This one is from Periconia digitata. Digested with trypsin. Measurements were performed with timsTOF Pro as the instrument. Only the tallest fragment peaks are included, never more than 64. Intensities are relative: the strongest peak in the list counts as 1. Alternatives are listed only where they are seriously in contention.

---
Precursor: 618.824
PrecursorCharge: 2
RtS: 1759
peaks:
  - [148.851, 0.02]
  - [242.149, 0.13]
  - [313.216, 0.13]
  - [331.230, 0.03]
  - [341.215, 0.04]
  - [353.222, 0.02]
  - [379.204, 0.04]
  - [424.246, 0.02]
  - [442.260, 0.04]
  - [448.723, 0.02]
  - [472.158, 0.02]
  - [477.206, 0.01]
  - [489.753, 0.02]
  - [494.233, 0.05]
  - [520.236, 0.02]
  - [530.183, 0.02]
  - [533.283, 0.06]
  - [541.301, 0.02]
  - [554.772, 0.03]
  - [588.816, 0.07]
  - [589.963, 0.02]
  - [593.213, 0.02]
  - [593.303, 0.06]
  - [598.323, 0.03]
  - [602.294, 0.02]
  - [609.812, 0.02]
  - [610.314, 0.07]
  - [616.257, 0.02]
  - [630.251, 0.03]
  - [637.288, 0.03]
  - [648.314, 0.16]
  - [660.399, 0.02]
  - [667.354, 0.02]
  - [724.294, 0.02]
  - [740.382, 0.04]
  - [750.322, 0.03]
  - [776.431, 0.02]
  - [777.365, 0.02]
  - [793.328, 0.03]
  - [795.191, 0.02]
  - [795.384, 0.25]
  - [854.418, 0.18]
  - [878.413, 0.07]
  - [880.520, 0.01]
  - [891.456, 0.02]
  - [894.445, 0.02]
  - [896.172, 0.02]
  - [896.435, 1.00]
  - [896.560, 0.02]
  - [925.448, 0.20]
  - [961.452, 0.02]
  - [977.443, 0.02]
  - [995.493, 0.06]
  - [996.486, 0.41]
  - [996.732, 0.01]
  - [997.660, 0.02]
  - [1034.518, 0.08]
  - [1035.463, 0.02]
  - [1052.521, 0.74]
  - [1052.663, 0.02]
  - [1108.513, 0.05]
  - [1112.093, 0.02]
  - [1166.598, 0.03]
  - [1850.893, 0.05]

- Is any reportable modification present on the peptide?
  No.

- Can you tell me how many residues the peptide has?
  The peptide is 12 residues long.

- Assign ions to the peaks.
  331.230 (y_3), 533.283 (y_5), 648.314 (y_6), 795.384 (y_7), 896.435 (y_8), 448.723 (y_8^2+), 995.493 (y_9), 1052.521 (y_10), 242.149 (b_3), 341.215 (b_4), 442.260 (b_5), 977.443 (b_10), 777.365 (y_7-18), 878.413 (y_8-18), 1034.518 (y_10-18), 424.246 (b_5-18), 609.812 (precursor-18^2+), 610.314 (precursor-17^2+)

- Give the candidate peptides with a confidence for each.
  ALGVTFDSDAIK [secure, 99%]
Another precursor seems to contribute: IQAAGGFVDFGR/2 at m/z 619.32, with 379.204 (y_3), 494.233 (y_4), 593.303 (y_5), 925.448 (y_9), 996.486 (y_10)